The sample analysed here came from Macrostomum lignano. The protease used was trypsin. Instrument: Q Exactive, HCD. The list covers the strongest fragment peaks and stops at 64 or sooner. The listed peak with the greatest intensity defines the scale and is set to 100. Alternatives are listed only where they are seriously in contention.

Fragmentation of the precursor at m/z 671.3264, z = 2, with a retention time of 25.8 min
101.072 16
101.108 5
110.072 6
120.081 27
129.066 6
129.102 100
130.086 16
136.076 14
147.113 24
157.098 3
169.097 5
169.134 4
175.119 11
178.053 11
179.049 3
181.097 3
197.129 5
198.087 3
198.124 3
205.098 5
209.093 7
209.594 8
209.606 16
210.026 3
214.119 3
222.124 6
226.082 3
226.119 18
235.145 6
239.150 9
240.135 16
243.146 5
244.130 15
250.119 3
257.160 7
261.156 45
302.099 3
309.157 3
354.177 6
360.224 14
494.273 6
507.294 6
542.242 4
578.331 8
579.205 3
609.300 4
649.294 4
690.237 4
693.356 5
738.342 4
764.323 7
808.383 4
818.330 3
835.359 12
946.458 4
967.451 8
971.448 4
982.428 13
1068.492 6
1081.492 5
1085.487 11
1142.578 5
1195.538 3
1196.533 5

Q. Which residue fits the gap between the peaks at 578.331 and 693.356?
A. Subtraction gives 115.025, which matches the residue mass of aspartate (D) (115.027).

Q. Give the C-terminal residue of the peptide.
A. Lysine, symbol K.

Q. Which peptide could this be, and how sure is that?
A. KQNYDDAFVNK
Chance of being right: 0.99
Also possible: none

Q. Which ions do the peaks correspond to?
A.
| m/z | ion |
|---|---|
| 101.072 | imm Q |
| 101.108 | a1 |
| 120.081 | imm F |
| 129.102 | y1-18 |
| 130.086 | y1-17 |
| 136.076 | imm Y |
| 147.113 | y1 |
| 214.119 | internal-VN |
| 239.150 | b2-18 |
| 240.135 | b2-17 |
| 243.146 | y2-18 |
| 244.130 | y2-17 |
| 257.160 | b2 |
| 261.156 | y2 |
| 302.099 | internal-DDA |
| 354.177 | b3-17 |
| 360.224 | y3 |
| 507.294 | y4 |
| 578.331 | y5 |
| 649.294 | b5 |
| 693.356 | y6 |
| 764.323 | b6 |
| 808.383 | y7 |
| 818.330 | b7-17 |
| 835.359 | b7 |
| 971.448 | y8 |
| 982.428 | b8 |
| 1081.492 | b9 |
| 1085.487 | y9 |
| 1195.538 | b10 |
| 1196.533 | y10-17 |

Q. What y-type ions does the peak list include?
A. y1, y2, y3, y4, y5, y6, y7, y8 and y9.

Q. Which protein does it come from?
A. Uncharacterized protein (BOX15_Mlig012489g1, A0A267EPZ4), residues 30 to 40.

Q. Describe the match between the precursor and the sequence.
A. The deviation from the calculated m/z of 671.3253 is +1.6 ppm.

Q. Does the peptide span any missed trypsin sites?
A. Count: 1. Location: after K1.